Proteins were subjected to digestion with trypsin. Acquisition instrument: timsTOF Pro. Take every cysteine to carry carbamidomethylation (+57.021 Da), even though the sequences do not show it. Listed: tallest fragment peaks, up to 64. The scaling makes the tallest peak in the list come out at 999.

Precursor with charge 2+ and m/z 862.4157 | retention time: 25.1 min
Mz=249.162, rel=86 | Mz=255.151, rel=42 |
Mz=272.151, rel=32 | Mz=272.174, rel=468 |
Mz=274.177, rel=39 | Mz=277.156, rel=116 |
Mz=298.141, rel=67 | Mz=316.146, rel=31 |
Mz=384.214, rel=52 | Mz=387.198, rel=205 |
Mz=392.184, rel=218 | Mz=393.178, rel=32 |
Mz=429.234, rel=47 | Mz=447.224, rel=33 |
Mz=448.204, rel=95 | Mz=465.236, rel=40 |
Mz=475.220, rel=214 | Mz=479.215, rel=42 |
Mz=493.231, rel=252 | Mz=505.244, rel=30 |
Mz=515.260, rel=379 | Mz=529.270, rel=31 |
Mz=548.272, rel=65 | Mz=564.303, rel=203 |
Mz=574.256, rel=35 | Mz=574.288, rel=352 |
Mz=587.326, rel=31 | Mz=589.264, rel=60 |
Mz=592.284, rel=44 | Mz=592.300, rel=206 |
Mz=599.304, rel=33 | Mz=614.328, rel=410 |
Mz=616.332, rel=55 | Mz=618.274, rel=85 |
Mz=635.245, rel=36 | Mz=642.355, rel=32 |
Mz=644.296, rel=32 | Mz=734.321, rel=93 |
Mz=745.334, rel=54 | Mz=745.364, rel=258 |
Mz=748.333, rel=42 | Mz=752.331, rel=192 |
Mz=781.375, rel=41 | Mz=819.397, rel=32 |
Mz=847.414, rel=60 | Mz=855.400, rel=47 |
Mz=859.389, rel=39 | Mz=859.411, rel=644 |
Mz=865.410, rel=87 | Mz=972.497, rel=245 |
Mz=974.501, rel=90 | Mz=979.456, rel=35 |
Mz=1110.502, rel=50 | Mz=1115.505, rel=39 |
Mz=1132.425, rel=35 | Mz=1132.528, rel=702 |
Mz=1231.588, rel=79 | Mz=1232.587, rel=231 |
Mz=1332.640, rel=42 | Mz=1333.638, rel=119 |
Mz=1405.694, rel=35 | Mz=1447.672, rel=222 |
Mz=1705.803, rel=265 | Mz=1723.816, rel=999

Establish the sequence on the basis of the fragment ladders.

From precursor m/z 862.4157 and charge 2+, the neutral mass comes to 1722.817 Da.

For the y series, read from the C-terminus and start from water plus a proton (19.018):
y2 272.174: +253.156 = possibly P + R (order not shown)
y3 387.198: +115.024 = D
y4 515.260: +128.062 = Q
y5 614.328: +99.068 = V
y6 745.364: +131.036 = M
y7 859.411: +114.047 = N
y8 972.497: +113.086 = L/I
y9 1132.528: +160.031 = C(+57.02)
y10 1231.588: +99.060 = V
y11 1332.640: +101.052 = T
y12 1447.672: +115.032 = D
MH+ - last y ion: 276.15 = possibly L/I + Y (order not shown)

Start at 1.007 (a proton) and follow the b series from the N-terminus:
b2 277.156: +276.149 = possibly L/I + Y (order not shown)
b3 392.184: +115.028 = D
b4 493.231: +101.047 = T
b5 592.300: +99.069 = V
b6 752.331: +160.031 = C(+57.02)
b7 865.410: +113.079 = L/I
b8 979.456: +114.046 = N
b9 1110.502: +131.046 = M

So far the sequence reads [gap 276.149]DTVCLNMVQD[gap 253.156], with masses in place of the unread parts. L = Leu or Ile.

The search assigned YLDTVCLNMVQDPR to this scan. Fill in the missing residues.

276.149 = YL (calculated 276.147)
253.156 = PR (calculated 253.154)
Total: 1722.807 Da calculated, 1722.817 Da from the precursor.

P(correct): 99%
Explained peaks:
y2 +PR 272.174
y3 +D 387.198
y4 +Q 515.260
y5 +V 614.328
y6 +M 745.364
y7 +N 859.411
y8 +L 972.497
y9 +C 1132.528
y10 +V 1231.588
y11 +T 1332.640
y12 +D 1447.672
b2 +YL 277.156
b3 +D 392.184
b4 +T 493.231
b5 +V 592.300
b6 +C 752.331
b7 +L 865.410
b8 +N 979.456
b9 +M 1110.502
y9-NH3 1115.505
b4-H2O 475.220
b5-H2O 574.288
b6-H2O 734.321
b7-H2O 847.414
a2 249.162
a4 465.236
a5 564.303
precursor 1723.816
int. LDTV 429.234